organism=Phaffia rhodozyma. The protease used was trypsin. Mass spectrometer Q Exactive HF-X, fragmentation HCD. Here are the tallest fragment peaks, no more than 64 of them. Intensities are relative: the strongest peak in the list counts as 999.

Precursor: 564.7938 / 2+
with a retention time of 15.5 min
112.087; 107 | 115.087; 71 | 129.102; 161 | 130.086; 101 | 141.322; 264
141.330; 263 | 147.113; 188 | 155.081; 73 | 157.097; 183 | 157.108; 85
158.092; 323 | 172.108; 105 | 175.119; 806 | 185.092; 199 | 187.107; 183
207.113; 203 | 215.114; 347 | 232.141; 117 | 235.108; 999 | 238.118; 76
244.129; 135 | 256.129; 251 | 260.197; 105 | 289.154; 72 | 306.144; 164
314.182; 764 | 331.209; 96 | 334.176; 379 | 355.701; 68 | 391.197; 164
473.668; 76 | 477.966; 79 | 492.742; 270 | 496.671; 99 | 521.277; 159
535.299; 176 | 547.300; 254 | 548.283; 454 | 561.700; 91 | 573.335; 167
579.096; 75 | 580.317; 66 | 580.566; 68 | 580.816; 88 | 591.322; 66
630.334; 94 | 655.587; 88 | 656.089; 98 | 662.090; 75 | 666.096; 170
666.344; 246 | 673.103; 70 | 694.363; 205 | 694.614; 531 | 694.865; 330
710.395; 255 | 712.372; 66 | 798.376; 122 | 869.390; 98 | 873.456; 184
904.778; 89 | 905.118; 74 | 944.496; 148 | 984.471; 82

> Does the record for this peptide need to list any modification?
None.

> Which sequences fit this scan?
SPAYHAQNIK
Certainty: high

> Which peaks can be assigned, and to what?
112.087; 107 [n/a] | 115.087; 71 [n/a] | 129.102; 161 [y_1-H2O] | 130.086; 101 [y_1-NH3] | 141.322; 264 [n/a]
141.330; 263 [n/a] | 147.113; 188 [y_1] | 155.081; 73 [n/a] | 157.097; 183 [a_2] | 157.108; 85 [n/a]
158.092; 323 [n/a] | 172.108; 105 [n/a] | 175.119; 806 [n/a] | 185.092; 199 [b_2] | 187.107; 183 [n/a]
207.113; 203 [n/a] | 215.114; 347 [n/a] | 232.141; 117 [n/a] | 235.108; 999 [n/a] | 238.118; 76 [b_3-H2O]
244.129; 135 [n/a] | 256.129; 251 [b_3] | 260.197; 105 [y_2] | 289.154; 72 [n/a] | 306.144; 164 [n/a]
314.182; 764 [n/a] | 331.209; 96 [n/a] | 334.176; 379 [n/a] | 355.701; 68 [y_6(2+)] | 391.197; 164 [n/a]
473.668; 76 [n/a] | 477.966; 79 [n/a] | 492.742; 270 [n/a] | 496.671; 99 [n/a] | 521.277; 159 [y_9(2+)]
535.299; 176 [n/a] | 547.300; 254 [n/a] | 548.283; 454 [n/a] | 561.700; 91 [n/a] | 573.335; 167 [y_5]
579.096; 75 [n/a] | 580.317; 66 [n/a] | 580.566; 68 [n/a] | 580.816; 88 [n/a] | 591.322; 66 [n/a]
630.334; 94 [n/a] | 655.587; 88 [n/a] | 656.089; 98 [n/a] | 662.090; 75 [n/a] | 666.096; 170 [n/a]
666.344; 246 [n/a] | 673.103; 70 [n/a] | 694.363; 205 [n/a] | 694.614; 531 [n/a] | 694.865; 330 [n/a]
710.395; 255 [y_6] | 712.372; 66 [n/a] | 798.376; 122 [n/a] | 869.390; 98 [b_8] | 873.456; 184 [y_7]
904.778; 89 [n/a] | 905.118; 74 [n/a] | 944.496; 148 [y_8] | 984.471; 82 [n/a]

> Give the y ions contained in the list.
y1, y2, y5, y6, y7, y8 and y9.